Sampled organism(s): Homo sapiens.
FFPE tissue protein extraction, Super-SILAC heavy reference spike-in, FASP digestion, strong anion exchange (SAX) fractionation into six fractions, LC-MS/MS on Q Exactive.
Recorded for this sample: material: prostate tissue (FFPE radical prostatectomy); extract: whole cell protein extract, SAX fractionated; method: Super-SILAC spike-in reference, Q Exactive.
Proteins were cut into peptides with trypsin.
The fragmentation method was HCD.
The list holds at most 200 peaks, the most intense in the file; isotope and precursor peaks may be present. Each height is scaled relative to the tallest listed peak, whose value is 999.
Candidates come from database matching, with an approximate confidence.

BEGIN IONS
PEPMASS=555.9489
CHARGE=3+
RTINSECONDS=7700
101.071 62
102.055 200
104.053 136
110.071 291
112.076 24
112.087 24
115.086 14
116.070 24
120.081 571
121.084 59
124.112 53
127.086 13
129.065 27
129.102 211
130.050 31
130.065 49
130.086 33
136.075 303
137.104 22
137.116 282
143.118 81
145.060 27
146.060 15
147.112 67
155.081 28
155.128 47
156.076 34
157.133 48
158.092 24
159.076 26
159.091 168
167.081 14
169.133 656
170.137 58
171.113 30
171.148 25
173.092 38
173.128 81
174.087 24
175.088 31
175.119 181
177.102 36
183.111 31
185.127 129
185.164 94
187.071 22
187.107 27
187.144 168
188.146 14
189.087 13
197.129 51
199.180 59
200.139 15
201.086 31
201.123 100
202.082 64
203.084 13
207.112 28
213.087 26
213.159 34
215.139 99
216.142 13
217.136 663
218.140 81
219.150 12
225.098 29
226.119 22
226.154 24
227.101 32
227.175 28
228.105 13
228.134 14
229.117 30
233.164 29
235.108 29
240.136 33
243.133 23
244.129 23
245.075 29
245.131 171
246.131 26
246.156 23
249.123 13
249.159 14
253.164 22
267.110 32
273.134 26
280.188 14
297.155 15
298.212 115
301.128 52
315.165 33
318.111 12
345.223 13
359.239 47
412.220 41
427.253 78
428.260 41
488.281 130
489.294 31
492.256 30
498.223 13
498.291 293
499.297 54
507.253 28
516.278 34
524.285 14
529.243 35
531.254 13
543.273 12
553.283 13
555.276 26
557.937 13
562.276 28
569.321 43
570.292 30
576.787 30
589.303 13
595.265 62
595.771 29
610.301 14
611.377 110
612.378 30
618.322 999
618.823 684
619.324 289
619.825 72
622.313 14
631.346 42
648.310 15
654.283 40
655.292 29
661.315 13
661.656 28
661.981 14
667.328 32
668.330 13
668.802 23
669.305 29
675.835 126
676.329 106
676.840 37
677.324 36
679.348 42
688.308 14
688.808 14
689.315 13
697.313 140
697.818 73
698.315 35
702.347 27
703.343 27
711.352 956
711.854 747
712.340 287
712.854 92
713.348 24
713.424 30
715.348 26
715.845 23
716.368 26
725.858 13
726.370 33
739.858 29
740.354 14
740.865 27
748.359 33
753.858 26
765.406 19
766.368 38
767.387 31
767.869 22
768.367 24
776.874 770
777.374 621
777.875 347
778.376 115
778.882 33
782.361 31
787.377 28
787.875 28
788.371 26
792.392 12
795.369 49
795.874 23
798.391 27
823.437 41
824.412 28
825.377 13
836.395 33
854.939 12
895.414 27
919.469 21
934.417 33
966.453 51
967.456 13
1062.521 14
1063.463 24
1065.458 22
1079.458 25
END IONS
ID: IMADIRAQ[+0.9840]YDELAR
Certainty: 0.99
Modified residues: deamidation on Q8; Monoisotopic mass: 1664.8192 Da; Explained intensity: 53%; Protein: Keratin, type I cytoskeletal 18 (KRT18, P05783); Order not shown by the fragments: I5-R6, Y9-D10
Marked peaks: y10^2 618.322, y12^2 711.352, y13^2 776.874, y12^2 iso1 711.854, y10^2 iso1 618.823, a2 217.136, y13^2 iso1 777.374, y13^2 iso2 777.875, immonium Y 136.075, y10^2 iso2 619.324, immonium E 102.055, y1 175.119, b2 245.131, immonium M 104.053, y4 488.281, int. LA 185.127, y11^2 675.835, y13^2 iso3 778.376, int. DI-CO 201.123, int. EL-CO 215.139, a2 iso1 218.140, y10^2 iso3 619.825, y8 966.453, int. LA-CO 157.133, y3 359.239, int. AQ[+0.9840]-CO 173.092, y6 766.368, y6-H2O 748.359, y11-NH3^2 667.328, int. AQ[+0.9840] 201.086, int. MA-CO 175.088, int. DI 229.117, int. DE 245.075, y12-H2O^2 702.347, y7 895.414, int. AD-CO 159.076, y13-NH3^2 768.367, y1-NH3 158.092, immonium R-NH3 112.087, y2 246.156, int. EL 243.133, int. AD 187.071, y13-H2O^2 767.869, int. MA 203.084, y8 iso1 967.456, int. EL-CO iso1 216.142, int. MAD 318.111